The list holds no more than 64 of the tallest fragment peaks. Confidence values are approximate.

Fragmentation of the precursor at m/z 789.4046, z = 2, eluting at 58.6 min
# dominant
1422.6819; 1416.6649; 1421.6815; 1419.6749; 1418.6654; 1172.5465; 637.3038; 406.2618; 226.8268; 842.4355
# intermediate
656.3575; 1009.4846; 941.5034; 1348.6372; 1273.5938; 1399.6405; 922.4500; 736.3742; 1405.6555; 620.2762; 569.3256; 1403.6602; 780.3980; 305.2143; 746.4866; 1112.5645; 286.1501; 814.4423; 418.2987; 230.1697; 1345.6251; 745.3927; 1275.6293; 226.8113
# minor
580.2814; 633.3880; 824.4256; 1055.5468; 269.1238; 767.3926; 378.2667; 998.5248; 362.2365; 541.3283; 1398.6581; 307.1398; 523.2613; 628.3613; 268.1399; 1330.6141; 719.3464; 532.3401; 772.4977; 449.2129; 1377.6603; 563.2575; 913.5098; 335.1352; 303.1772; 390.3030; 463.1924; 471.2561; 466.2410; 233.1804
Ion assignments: 303.18 y2, 466.24 y3, 523.26 y4, 580.28 y5, 637.30 y6, 736.37 y7, 922.45 y8, 1009.48 y9, 1172.55 y10, 406.26 b1, 569.33 b2, 656.36 b3, 842.44 b4, 941.50 b5, 998.52 b6, 1055.55 b7, 1112.56 b8, 1275.63 b9, 286.15 y2-NH3, 449.21 y3-NH3, 563.26 y5-NH3, 620.28 y6-NH3, 719.35 y7-NH3, 824.43 b4-H2O, 378.27 a1, 541.33 a2, 628.36 a3, 814.44 a4, 913.51 a5, 780.40 parent-H2O 2+, 335.14 int(GGGY), 305.21 intact tag
Candidate: [+304.2071]-TYSWVGGGYQR - 99%
PTMs: a TMTpro tag on the N-terminus
Elemental formula: C66[13C]7H105N17[15N]2O20
Theoretical neutral mass: 1576.7959 Da
Matched intensity: 34%
Backbone bonds with an ion: 9 of 10
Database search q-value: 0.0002
Protein match: Porin (Bd0574, Q6MQA4)
Position in protein: 239-249
Organism: Bdellovibrio bacteriovorus
Order taken from the database: Q10-R11

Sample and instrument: In terms of species, the sample is from Bdellovibrio bacteriovorus HD100. The sample: strain: HD100 and K-12 MG1655; material: cell pellet; genotype: wild type; medium: Ca/HEPES buffer. The digestion used trypsin. What were the spectra measured on? Orbitrap Fusion Lumos.